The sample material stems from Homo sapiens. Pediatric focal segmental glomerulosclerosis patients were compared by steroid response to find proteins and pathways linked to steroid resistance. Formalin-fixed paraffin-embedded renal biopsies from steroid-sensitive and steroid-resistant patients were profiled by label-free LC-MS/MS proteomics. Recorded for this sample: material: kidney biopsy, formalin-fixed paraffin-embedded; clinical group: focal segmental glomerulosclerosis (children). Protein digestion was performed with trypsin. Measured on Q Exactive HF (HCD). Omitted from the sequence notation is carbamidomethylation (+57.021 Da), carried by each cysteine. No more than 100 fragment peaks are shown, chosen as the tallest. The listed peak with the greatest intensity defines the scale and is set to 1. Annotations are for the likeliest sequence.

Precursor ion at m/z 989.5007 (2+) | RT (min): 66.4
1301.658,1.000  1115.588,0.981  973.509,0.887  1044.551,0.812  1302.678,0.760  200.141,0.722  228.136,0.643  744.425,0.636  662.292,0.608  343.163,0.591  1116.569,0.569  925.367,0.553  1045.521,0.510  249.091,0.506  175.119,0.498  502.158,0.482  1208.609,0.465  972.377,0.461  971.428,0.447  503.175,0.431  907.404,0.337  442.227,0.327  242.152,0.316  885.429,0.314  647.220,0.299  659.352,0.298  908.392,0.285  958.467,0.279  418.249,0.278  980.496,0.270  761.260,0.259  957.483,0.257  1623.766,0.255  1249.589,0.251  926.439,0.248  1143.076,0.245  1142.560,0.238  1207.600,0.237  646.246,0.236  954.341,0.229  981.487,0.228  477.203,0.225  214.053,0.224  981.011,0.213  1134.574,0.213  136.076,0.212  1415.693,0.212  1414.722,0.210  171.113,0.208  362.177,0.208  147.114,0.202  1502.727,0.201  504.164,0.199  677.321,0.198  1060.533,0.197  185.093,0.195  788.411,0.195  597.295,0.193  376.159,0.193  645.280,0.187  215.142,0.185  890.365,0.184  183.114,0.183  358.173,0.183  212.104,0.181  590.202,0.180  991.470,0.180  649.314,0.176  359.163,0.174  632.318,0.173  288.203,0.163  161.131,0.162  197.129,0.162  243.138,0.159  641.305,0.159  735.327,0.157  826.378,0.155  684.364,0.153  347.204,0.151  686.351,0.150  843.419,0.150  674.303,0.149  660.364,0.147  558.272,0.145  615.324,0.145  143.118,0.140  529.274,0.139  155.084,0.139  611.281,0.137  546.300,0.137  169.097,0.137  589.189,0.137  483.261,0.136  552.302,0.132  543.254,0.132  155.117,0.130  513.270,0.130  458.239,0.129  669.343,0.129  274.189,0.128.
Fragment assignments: no assignments
Top hit: unidentified